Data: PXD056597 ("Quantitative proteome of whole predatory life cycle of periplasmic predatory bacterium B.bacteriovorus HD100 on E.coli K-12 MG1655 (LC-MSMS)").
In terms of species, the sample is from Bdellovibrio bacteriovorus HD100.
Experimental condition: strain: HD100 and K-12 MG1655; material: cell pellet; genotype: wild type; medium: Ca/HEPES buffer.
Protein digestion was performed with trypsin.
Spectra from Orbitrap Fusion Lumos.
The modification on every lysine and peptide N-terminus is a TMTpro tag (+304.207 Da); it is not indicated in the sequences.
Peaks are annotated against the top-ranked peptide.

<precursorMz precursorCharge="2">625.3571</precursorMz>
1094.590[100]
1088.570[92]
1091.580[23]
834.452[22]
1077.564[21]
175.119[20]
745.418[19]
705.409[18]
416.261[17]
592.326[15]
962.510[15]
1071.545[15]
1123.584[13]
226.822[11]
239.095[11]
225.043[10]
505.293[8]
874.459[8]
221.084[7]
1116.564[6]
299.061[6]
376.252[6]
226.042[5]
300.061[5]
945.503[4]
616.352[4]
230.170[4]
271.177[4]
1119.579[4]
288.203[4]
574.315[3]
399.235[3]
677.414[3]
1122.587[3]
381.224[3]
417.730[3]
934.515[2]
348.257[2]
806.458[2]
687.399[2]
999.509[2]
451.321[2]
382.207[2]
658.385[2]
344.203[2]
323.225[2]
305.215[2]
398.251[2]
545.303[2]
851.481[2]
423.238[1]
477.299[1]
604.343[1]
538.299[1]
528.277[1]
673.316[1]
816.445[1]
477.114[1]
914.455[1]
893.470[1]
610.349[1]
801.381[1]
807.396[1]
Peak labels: 175.119 y1, 271.177 y2-NH3, 288.203 y2, 305.215 intact tag, 348.257 a1, 376.252 b1, 398.251 y3-H2O, 399.235 y3-NH3, 416.261 y3, 477.299 a2, 505.293 b2, 528.277 y4-NH3, 545.303 y4, 574.315 b3-H2O, 592.326 b3, 616.352 p-H2O^2+, 658.385 y5, 677.414 a4, 687.399 b4-H2O, 705.409 b4, 745.418 y6, 806.458 a5, 816.445 b5-H2O, 834.452 b5, 874.459 y7, 934.515 a6, 962.510 b6
Top hit: AESLEQLR, confident, 99%
PTMs: only the fixed ones
Calculated mass: 1248.6999 Da
Precursor mass error: -0.2 ppm
Bonds covered: 7 of 7
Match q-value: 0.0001
Observed mass: 1248.700 Da
Order taken from the database: none